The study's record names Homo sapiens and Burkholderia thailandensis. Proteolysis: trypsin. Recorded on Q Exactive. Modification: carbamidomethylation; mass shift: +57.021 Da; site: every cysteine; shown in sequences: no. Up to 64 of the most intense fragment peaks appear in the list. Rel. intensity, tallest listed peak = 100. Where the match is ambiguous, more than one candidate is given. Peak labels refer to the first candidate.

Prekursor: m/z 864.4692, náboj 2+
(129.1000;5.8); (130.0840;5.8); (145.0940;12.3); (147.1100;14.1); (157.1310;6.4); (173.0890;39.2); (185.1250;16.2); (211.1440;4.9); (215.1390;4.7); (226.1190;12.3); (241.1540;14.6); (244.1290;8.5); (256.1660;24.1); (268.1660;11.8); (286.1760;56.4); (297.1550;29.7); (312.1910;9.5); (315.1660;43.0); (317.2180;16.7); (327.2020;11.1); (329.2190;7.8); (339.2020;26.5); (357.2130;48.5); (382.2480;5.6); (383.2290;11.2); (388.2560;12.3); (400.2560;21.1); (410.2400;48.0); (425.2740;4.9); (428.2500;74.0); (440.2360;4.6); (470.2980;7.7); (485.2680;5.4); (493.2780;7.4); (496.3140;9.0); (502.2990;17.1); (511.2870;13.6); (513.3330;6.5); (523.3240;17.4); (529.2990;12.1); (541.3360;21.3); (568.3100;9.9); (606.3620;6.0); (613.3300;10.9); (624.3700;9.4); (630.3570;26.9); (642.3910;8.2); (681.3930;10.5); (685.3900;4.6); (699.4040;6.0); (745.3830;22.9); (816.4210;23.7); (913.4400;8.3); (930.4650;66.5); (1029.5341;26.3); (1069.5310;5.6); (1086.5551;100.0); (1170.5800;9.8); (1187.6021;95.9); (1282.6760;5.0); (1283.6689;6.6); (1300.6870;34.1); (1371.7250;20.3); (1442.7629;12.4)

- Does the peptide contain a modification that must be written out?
  No, there is none to report.

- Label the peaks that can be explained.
  317.2180 -> y3 +GIK; 388.2560 -> y4 +A; 502.2990 -> y5 +N; 630.3570 -> y6 +Q; 745.3830 -> y7 +D; 816.4210 -> y8 +A; 930.4650 -> y9 +N; 1029.5341 -> y10 +V; 1086.5551 -> y11 +G; 1187.6021 -> y12 +T; 1300.6870 -> y13 +L; 1371.7250 -> y14 +A; 1442.7629 -> y15 +A; 286.1760 -> b3 +TAI; 357.2130 -> b4 +A; 428.2500 -> b5 +A; 541.3360 -> b6 +L; 699.4040 -> b8 +TG; 130.0840 -> y1-NH3; 485.2680 -> y5-NH3; 613.3300 -> y6-NH3; 913.4400 -> y9-NH3; 1069.5310 -> y11-NH3; 1170.5800 -> y12-NH3; 1282.6760 -> y13-H2O; 1283.6689 -> y13-NH3; 268.1660 -> b3-H2O; 339.2020 -> b4-H2O; 410.2400 -> b5-H2O; 523.3240 -> b6-H2O; 624.3700 -> b7-H2O; 681.3930 -> b8-H2O; 329.2190 -> a4; 400.2560 -> a5; 215.1390 -> int(LT); 256.1660 -> int(AIA); 327.2020 -> int(AIAA)

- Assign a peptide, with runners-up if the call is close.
  TAIAALTGVNADQNAGIK
Confidence: 0.99
Next best: nothing close

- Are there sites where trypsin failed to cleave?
  The peptide contains none.

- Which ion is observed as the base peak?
  The signal at m/z 1086.5551 corresponds to y11, namely the last 11 residues (GVNADQNAGIK), charge 1+.

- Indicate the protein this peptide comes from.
  Chaperonin GroEL (groEL, P58723, Burkholderia thailandensis), residues 424 to 441.

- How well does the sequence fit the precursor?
  We calculate m/z 864.4680, so the error is +1.4 ppm.